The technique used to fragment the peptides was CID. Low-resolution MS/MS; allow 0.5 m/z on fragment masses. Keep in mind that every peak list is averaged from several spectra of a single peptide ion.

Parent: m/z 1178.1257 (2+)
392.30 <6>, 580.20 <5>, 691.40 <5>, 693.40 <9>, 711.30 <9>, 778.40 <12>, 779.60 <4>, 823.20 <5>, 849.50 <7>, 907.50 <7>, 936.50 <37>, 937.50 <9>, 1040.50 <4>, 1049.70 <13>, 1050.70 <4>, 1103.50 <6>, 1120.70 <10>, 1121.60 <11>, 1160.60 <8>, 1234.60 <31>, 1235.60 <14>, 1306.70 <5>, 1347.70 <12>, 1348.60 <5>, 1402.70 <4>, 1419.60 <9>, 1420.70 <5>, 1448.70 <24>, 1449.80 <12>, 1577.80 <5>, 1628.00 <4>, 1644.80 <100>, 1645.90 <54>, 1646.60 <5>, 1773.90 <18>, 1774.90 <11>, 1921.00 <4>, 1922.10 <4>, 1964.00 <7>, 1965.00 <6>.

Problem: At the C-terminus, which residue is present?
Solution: Lysine, i.e. K.

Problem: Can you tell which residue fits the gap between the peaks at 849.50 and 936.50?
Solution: The peaks are 87.00 apart, matching serine (S) with residue mass 87.03.

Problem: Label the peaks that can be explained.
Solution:
392.30 → y4
691.40 → y7
778.40 → y8
849.50 → y9
936.50 → y10
1049.70 → y11
1120.70 → y12
1234.60 → y13
1347.70 → y14
1448.70 → y15
1644.80 → y17
823.20 → y17^2
1773.90 → y18
1921.00 → y19
1040.50 → y21^2
711.30 → b6
907.50 → b8
1121.60 → b10
1306.70 → b12
1419.60 → b13
1577.80 → b15
1964.00 → b19
1628.00 → y17-NH3
693.40 → b6-H2O
1103.50 → b10-H2O
1402.70 → b13-NH3
779.60 → y8+i
937.50 → y10+i
1050.70 → y11+i
1348.60 → y14+i
1420.70 → b13+i
1449.80 → y15+i
1645.90 → y17+i
1774.90 → y18+i
1922.10 → y19+i
1965.00 → b19+i

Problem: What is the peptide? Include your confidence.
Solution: YLSAFEPVTLNAISASSLVSASK (almost certain, 99%)

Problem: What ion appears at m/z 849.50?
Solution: The annotation at m/z 849.50 is y9, which stands for the last 9 residues (ASSLVSASK), charge 1+.

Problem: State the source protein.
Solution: Cytochrome b-c1 complex subunit 2, mitochondrial (qcr2, P78761), residues 358 to 380.